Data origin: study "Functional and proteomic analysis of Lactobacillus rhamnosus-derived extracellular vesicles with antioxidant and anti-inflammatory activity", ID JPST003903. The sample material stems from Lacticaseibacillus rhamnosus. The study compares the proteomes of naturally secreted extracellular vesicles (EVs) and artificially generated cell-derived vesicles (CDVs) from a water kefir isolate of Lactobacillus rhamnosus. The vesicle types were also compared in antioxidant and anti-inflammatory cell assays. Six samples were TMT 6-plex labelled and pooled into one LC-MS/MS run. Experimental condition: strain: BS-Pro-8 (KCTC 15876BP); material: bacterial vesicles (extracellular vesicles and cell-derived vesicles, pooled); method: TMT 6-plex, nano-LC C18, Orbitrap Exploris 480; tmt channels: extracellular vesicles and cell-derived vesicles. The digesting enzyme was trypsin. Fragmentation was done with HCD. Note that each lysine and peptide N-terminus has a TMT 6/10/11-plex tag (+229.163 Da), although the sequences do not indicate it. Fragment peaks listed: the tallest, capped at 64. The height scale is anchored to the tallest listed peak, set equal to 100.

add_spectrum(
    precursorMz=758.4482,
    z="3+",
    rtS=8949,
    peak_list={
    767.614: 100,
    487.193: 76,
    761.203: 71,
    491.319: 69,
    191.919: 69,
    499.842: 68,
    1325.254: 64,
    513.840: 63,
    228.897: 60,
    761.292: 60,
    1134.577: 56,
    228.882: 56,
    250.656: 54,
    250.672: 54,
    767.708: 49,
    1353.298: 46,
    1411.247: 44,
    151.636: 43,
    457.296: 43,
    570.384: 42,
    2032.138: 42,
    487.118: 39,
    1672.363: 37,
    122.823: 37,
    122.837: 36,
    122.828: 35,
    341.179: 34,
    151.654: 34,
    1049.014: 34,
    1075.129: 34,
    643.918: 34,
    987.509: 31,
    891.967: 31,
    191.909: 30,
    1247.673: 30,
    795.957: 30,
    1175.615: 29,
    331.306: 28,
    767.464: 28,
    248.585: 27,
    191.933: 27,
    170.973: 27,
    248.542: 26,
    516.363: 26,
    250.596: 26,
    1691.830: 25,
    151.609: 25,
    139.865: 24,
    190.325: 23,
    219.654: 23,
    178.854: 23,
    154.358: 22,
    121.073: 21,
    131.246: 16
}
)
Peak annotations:
987.509	y9+
1134.577	y10+
1247.673	y11+
457.296	b5++
513.840	b6++
570.384	b7++
643.918	b8++
Candidate: KAAPSIIFIDEIDAVGR
Posterior probability: 90%
Modified residues: only the fixed ones
Formula: C98[13C]8H175N23[15N]2O29
Monoisotopic mass: 2272.3197 Da
Precursor error: +1.4 ppm
Intensity explained: 14%
Bond coverage: 4 of 16
Protein: ATP-dependent zinc metalloprotease FtsH (ftsH, A0A179XEP5)
Observed mass: 2272.323 Da
Order not fixed by the main ion series: K1-S5, I9-R17